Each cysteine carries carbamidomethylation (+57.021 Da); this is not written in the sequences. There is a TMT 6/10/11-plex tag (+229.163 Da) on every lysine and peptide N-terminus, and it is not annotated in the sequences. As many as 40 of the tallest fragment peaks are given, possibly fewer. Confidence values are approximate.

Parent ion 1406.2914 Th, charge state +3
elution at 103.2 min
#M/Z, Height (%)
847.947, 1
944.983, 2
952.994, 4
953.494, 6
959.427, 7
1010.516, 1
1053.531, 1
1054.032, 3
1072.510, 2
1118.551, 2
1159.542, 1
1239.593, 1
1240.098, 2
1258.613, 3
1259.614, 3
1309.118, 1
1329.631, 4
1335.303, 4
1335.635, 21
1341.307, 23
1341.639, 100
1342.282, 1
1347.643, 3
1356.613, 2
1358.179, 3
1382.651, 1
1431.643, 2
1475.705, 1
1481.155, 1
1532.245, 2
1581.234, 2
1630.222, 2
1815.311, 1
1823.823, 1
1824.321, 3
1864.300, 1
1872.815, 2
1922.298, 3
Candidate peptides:
1. EEQNNDLSVFS(+79.97)S(+79.97)NEESNPNNNNSNYILRNDK | possible
Fragment matches:
952.994 y14++
953.494 y14++ iso1
959.427 b6
1053.531 y16++
1054.032 y16++ iso1
1072.510 b7
1159.542 b8
1239.593 y19++
1240.098 y19++ iso1
1258.613 b9
1259.614 b9 iso1

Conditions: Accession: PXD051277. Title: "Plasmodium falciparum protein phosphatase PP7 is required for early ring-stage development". The sample derives from Plasmodium falciparum 3D7. The sample: strain: 3D7 DiCre PP7-HA:loxP; material: schizonts (saponin-lysed parasite pellet); medium: RPMI 1640 with Albumax II in human erythrocytes; extract: SMOAC phosphopeptide enrichment, basic reversed-phase fractionation; tmt channels: vehicle (DMSO) vs rapamycin-induced PP7 disruption, 5 each; fraction: fraction 4. Protein digestion was performed with trypsin. Recorded with CID fragmentation (instrument: Orbitrap Eclipse).